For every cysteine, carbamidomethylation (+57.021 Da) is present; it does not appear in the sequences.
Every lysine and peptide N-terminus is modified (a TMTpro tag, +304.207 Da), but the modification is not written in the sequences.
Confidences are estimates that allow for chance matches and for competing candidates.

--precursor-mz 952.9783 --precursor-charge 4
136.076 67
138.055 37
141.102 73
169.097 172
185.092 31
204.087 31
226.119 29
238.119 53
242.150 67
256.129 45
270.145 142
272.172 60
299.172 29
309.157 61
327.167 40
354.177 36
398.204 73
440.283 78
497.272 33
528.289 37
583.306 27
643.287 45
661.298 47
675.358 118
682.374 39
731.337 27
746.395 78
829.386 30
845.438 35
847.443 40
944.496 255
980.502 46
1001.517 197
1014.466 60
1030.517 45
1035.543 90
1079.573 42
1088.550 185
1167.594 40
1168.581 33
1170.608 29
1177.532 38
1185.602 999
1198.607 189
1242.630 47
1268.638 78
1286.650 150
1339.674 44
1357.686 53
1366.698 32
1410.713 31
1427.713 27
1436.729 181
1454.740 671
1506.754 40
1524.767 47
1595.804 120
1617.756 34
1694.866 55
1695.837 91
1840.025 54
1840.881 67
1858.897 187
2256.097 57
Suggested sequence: LQGCTTPAGQYVDYPASAAVPATPSGPTAFQQPR
Estimated confidence: 90%
Chemical formula: C162[13C]7H259N43[15N]2O53S | Monoisotopic mass: 3807.8851 Da | Matched intensity: 75% | Bonds covered: 15 of 33 | Protein: Protein bassoon (Bsn, O88778) | Location: 3016-3049 | Organism: Rattus norvegicus | Observed mass: 3807.884 Da | Order not fixed by the main ion series: L1-D13, P15-A19, P33-R34
Assignments:
136.076 67 (immonium Y)
138.055 37 (?)
141.102 73 (int. PA-28)
169.097 172 (int. PA)
185.092 31 (int. PS)
204.087 31 (?)
226.119 29 (int. QP)
238.119 53 (int. PAS-18)
242.150 67 (int. AAV)
256.129 45 (int. PAS)
270.145 142 (int. TPA)
272.172 60 (y(2))
299.172 29 (?)
309.157 61 (?)
327.167 40 (int. TPAG)
354.177 36 (int. QQP)
398.204 73 (int. PASAA)
440.283 78 (?)
497.272 33 (int. PASAAV)
528.289 37 (y(4))
583.306 27 (?)
643.287 45 (?)
661.298 47 (?)
675.358 118 (y(5))
682.374 39 (?)
731.337 27 (?)
746.395 78 (y(6))
829.386 30 (?)
845.438 35 (?)
847.443 40 (y(7))
944.496 255 (y(8))
980.502 46 (?)
1001.517 197 (y(9))
1014.466 60 (?)
1030.517 45 (?)
1035.543 90 (?)
1079.573 42 (?)
1088.550 185 (y(10))
1167.594 40 (y(11)-18)
1168.581 33 (y(11)-17)
1170.608 29 (?)
1177.532 38 (?)
1185.602 999 (y(11))
1198.607 189 (?)
1242.630 47 (?)
1268.638 78 (y(12)-18)
1286.650 150 (y(12))
1339.674 44 (y(13)-18)
1357.686 53 (y(13))
1366.698 32 (?)
1410.713 31 (?)
1427.713 27 (?)
1436.729 181 (y(14)-18)
1454.740 671 (y(14))
1506.754 40 (?)
1524.767 47 (?)
1595.804 120 (?)
1617.756 34 (?)
1694.866 55 (?)
1695.837 91 (b(13))
1840.025 54 (?)
1840.881 67 (b(14)-18)
1858.897 187 (b(14))
2256.097 57 (b(19))

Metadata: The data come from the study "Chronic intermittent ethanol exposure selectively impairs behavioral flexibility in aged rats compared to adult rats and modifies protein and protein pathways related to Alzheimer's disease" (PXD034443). Material from Rattus norvegicus was analysed. Experimental condition: material: hippocampus; time: young adult (8 weeks old at start); tmt mix: ethanol gavage and water gavage rats; fraction: 2. Protease used: trypsin. Instrument of acquisition: Q Exactive HF.